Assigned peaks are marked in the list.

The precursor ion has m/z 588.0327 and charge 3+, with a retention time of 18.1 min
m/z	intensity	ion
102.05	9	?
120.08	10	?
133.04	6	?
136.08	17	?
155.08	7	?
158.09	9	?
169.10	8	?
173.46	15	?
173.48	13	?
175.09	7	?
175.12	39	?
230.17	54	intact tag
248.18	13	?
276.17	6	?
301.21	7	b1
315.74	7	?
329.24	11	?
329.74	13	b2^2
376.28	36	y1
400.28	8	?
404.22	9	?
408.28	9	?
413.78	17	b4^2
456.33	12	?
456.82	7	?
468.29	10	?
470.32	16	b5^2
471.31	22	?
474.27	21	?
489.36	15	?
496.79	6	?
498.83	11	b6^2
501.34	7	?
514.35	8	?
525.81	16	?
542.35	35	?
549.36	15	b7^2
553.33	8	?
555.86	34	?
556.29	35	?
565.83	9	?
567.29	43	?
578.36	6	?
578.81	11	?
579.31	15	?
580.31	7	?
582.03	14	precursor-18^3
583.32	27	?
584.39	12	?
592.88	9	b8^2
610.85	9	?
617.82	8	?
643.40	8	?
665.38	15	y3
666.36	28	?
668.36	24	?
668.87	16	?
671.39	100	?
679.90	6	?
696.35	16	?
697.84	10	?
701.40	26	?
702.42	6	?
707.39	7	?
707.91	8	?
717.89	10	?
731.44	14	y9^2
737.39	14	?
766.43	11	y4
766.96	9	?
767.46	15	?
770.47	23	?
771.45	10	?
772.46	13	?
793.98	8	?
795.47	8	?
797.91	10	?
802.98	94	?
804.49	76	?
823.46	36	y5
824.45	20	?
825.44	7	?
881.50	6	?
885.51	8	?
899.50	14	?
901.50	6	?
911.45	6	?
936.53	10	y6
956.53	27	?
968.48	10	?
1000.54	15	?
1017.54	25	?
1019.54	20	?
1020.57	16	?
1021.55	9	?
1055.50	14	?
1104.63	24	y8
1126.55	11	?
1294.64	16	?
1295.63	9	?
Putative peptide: (tmt)-AK(tmt)PAIGTSW(ox)K(tmt), 0.40
Precursor neutral mass: 1761.076 Da

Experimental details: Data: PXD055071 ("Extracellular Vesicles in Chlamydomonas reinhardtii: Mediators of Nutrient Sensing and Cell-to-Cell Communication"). Taxon: Chlamydomonas reinhardtii. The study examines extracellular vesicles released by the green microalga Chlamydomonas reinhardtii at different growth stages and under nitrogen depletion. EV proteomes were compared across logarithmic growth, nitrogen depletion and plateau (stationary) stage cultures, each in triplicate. The proteins had been digested by trypsin. Spectra from Orbitrap Fusion, fragmentation method HCD.